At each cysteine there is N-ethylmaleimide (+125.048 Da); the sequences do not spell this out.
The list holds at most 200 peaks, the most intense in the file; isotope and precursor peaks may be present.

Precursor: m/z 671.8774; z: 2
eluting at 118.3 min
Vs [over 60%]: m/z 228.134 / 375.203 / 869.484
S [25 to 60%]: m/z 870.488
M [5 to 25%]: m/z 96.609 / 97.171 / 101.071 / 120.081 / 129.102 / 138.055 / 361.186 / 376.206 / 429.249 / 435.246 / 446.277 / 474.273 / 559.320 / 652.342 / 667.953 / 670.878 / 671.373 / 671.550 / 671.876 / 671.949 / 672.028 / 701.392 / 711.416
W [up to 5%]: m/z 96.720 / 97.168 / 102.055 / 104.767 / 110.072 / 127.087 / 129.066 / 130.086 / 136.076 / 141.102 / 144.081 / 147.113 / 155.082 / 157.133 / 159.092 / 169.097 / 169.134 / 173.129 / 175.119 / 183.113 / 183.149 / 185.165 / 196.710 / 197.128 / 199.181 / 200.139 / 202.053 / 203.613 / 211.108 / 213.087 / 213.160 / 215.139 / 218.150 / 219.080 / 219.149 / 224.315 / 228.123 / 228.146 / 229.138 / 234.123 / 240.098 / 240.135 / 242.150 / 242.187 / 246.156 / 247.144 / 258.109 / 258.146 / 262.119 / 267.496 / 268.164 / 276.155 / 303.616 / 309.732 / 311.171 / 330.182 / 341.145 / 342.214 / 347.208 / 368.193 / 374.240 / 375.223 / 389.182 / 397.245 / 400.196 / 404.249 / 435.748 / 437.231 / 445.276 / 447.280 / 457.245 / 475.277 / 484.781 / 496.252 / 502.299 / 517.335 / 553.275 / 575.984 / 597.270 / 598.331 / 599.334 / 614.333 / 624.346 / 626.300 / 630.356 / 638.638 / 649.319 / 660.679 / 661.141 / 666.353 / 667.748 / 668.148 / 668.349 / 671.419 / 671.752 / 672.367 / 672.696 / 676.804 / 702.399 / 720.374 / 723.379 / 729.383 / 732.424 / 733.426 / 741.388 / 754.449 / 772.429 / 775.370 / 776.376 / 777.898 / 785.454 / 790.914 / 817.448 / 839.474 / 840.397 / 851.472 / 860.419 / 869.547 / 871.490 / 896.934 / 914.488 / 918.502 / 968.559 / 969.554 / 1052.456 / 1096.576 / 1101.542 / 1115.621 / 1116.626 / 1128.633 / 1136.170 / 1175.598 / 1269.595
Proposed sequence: INFVPAAAGGAGVAK
Chance of being right: 99%
Formula: C61H99N17O17 | Monoisotopic mass: 1341.7405 Da | Precursor error: -0.2 ppm | Explained intensity: 61% | Backbone bonds with an ion: 12 of 14 | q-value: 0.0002 | Protein match: Zinc-finger protein at 72D, isoform B (Zn72D, Q86BI3) | Location: 302-316 | Organism: Drosophila melanogaster
Peaks accounted for: internal-AG-CO = 101.07, immonium F = 120.08, internal-AG = 129.07, y1-H2O = 129.10, y1-NH3 = 130.09, internal-PA-CO = 141.10, y1 = 147.11, internal-PA = 169.10, internal-VP-CO = 169.13, internal-VP = 197.13, a2 = 200.14, b2-NH3 = 211.11, y2 = 218.15, internal-FV-CO = 219.15, b2 = 228.13, b2 13C = 229.14, internal-NF-CO = 234.12, internal-PAA = 240.14, internal-FV = 247.14, internal-NF = 262.12, internal-VPA = 268.16, internal-PAAA = 311.17, a3 = 347.21, internal-NFV = 361.19, internal-PAAAG = 368.19, y4 = 374.24, b3 = 375.20, b3 13C = 376.21, y11++ = 435.25, y11++ 13C = 435.75, y5 = 445.28, a4 = 446.28, a4 13C = 447.28, b4-NH3 = 457.25, b4 = 474.27, b4 13C = 475.28, y12++ = 484.78, y6 = 502.30, y7 = 559.32, b6-H2O = 624.35, y8 = 630.36, prec++ = 671.88, y9 = 701.39, y9 13C = 702.40, y10 = 772.43, y11 = 869.48, y11 13C = 870.49, y11 13C2 = 871.49, y12 = 968.56, y12 13C = 969.55, y13 = 1115.62, y13 13C = 1116.63
Likely co-fragmented peptide: QRLEALQEQWNTLKEK (3+), giving y2 = 276.16, y3 = 404.25, y4 = 517.34, b5 = 598.33, b6 = 711.42, y6 = 732.42, b7 = 839.47, y7 = 918.50, b9 = 1096.58, y9 = 1175.60

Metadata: Source organism: Drosophila melanogaster. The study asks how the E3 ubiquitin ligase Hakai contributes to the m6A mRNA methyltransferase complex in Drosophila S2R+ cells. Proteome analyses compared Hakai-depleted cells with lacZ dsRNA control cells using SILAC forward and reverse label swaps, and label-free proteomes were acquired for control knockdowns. The peptides result from digestion with trypsin. Spectra were acquired by HCD fragmentation; the instrument was Q Exactive Plus.